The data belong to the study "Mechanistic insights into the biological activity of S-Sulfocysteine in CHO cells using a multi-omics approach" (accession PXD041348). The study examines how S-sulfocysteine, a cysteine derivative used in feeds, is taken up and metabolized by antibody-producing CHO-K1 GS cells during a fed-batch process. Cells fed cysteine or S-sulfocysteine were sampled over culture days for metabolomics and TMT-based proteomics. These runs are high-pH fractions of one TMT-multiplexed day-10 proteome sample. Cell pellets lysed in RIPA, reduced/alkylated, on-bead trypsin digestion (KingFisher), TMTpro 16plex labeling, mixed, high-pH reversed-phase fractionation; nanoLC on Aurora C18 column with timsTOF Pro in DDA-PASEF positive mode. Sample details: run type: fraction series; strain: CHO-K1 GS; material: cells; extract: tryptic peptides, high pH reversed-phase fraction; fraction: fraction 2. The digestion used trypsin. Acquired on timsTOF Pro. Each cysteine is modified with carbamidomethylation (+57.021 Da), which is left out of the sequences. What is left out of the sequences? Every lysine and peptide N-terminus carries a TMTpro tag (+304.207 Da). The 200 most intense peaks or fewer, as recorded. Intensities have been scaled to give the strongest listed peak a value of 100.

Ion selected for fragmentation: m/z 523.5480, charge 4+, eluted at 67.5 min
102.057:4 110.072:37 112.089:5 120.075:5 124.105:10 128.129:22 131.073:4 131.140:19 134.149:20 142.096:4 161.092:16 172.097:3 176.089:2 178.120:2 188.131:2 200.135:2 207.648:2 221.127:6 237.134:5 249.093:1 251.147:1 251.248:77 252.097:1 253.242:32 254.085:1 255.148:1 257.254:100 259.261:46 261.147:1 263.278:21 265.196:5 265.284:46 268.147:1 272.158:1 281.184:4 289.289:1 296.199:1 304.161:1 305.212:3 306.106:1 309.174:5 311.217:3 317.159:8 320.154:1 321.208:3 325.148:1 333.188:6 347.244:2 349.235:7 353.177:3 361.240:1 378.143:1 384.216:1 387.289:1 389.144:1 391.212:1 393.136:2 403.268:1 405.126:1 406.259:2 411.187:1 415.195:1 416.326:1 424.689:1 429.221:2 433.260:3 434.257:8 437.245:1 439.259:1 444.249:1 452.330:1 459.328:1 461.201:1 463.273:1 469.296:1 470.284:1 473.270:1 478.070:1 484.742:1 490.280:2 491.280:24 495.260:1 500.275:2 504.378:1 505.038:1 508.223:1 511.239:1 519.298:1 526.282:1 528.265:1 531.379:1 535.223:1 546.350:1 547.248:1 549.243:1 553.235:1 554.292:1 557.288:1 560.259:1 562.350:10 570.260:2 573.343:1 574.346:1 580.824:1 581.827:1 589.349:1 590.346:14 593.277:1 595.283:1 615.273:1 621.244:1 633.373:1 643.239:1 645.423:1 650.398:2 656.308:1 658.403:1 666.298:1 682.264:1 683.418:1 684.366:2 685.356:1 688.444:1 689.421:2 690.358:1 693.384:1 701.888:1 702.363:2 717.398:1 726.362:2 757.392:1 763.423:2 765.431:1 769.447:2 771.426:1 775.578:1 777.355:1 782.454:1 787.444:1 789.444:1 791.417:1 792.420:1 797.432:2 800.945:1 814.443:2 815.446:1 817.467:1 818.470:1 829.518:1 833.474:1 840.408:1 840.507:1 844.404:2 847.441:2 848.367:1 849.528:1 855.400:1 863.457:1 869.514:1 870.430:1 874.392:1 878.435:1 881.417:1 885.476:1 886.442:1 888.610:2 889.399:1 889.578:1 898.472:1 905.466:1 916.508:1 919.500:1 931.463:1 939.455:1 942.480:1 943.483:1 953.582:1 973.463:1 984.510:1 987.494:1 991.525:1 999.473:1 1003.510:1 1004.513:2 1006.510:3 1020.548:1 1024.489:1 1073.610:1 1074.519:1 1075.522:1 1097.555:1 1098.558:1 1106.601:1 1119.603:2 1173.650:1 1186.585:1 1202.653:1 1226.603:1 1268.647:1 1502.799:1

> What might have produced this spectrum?
EGVVEITGKHEER - near certain, 98%

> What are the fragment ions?
m/z 110.072: imm H
m/z 491.280: b2
m/z 128.129: reporter ion
m/z 134.149: reporter ion
m/z 131.140: reporter ion
m/z 590.346: b3
m/z 562.350: a3
m/z 434.257: b1
m/z 305.212: whole tag
m/z 689.421: b4
m/z 406.259: a1
m/z 570.260: y4
m/z 553.235: y4-NH3
m/z 800.945: y11++
m/z 304.161: y2
m/z 473.270: b2-H2O
m/z 580.824: y7++
m/z 415.195: y3-H2O
m/z 701.888: y9++
m/z 519.298: p-NH3++++

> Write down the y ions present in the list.
y2, y4, y7, y9 and y11.